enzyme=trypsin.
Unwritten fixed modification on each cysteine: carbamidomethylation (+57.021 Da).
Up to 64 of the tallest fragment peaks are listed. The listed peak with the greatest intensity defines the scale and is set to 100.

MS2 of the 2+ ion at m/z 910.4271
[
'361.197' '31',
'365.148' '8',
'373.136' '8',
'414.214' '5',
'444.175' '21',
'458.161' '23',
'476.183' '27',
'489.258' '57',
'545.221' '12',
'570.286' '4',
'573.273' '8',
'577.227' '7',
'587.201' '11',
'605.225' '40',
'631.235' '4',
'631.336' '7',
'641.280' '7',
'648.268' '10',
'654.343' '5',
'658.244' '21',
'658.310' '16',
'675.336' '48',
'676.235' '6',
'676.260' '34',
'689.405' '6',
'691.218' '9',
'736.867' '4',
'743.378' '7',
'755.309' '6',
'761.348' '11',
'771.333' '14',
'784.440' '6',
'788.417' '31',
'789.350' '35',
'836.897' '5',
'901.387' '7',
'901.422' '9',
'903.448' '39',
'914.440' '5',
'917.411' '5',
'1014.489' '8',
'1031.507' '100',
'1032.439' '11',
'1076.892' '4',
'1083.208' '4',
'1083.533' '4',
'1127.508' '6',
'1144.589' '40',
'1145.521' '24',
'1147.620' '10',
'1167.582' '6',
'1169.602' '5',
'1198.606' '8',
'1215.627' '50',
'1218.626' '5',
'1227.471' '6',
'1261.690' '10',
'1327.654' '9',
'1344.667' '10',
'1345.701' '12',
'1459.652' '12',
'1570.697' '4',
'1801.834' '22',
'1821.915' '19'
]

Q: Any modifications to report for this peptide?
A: No, there is none to report.

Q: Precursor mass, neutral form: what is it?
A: 1818.840 Da, i.e. (m/z − 1.00728) × 2.

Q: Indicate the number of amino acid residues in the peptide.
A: A total of 14 residues.

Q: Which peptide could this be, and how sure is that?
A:
1. MTDQEAIQDLWQWR | 99%

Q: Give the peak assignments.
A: [(361.197, "y2"), (489.258, "y3"), (675.336, "y4"), (788.417, "y5"), (903.448, "y6"), (1031.507, "y7"), (1144.589, "y8"), (1215.627, "y9"), (1344.667, "y10"), (736.867, "y11++"), (476.183, "b4"), (605.225, "b5"), (676.260, "b6"), (789.350, "b7"), (917.411, "b8"), (1032.439, "b9"), (1145.521, "b10"), (1459.652, "b12"), (658.310, "y4-NH3"), (1014.489, "y7-NH3"), (1198.606, "y9-NH3"), (1327.654, "y10-NH3"), (658.244, "b6-H2O"), (771.333, "b7-H2O"), (1127.508, "b10-H2O"), (577.227, "a5"), (648.268, "a6"), (761.348, "a7"), (901.422, "precursor-H2O++"), (373.136, "internal DQE"), (444.175, "internal DQEA")]